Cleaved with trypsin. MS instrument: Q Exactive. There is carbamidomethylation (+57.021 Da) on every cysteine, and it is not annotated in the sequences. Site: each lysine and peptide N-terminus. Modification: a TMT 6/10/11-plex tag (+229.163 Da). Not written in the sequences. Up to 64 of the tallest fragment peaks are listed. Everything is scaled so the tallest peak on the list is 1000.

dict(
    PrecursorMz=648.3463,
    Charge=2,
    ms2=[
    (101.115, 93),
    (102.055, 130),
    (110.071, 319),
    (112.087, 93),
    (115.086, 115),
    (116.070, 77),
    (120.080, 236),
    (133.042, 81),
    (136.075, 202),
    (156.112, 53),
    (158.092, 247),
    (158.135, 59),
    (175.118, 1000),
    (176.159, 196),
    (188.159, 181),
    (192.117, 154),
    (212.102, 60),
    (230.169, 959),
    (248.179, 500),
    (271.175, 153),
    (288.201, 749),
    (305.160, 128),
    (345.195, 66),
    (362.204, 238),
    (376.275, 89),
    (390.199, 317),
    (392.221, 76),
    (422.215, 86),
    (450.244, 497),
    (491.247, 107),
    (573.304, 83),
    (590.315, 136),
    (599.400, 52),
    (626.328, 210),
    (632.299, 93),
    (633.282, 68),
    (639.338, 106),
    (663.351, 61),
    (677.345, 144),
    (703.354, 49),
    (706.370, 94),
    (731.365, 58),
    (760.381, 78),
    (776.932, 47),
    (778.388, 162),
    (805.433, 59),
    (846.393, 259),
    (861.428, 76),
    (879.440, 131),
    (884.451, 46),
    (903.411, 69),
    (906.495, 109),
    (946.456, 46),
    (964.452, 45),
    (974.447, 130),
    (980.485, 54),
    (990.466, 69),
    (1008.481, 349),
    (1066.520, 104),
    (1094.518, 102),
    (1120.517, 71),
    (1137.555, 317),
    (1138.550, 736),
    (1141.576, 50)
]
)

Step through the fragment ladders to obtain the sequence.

The 2+ precursor at m/z 648.3463 corresponds to a neutral mass of 1294.678 Da.

Series: y; read from: C-terminus; start: water plus a proton (19.018):
y1 175.118: +156.100 = R
y2 288.201: +113.083 = L/I
y 706.370: +418.169 = a gap, not read here
y 805.433: +99.063 = V
Taking the last y ion from MH+ leaves 490.25 = a gap, perhaps C(+57.02) + T, or M(+15.99) + N, after taking off the terminal +229.16

b ions: N-terminus first, starting mass one proton (1.007):
b1 390.199: +389.192 = C(+57.02) with the terminal +229.16
b2 491.247: +101.048 = T
b3 590.315: +99.068 = V
b4 677.345: +87.030 = S
b5 778.388: +101.043 = T
b6 879.440: +101.052 = T
b7 1008.481: +129.041 = E
From the last b ion up to MH+ less water: 269.19 = a gap, perhaps L/I + R

The sequence assigned to this spectrum is CTVSTTELR, and its computed mass is 1294.675 Da. The steps do not tell L from I, so the letters chosen there are not shown by the ladders.

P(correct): 99%
Matched peaks: y(1) 175.118; y(2) 288.201; y(6) 706.370; y(7) 805.433; b(1) 390.199; b(2) 491.247; b(3) 590.315; b(4) 677.345; b(5) 778.388; b(6) 879.440; b(7) 1008.481; y(1)-NH3 158.092; y(2)-NH3 271.175; b(5)-H2O 760.381; b(6)-H2O 861.428; b(7)-H2O 990.466; a(1) 362.204; a(7) 980.485; p-H2O++ 639.338; imm(E) 102.055; imm(R-NH3) 112.087; imm(C(cam)) 133.042; intact tag 230.169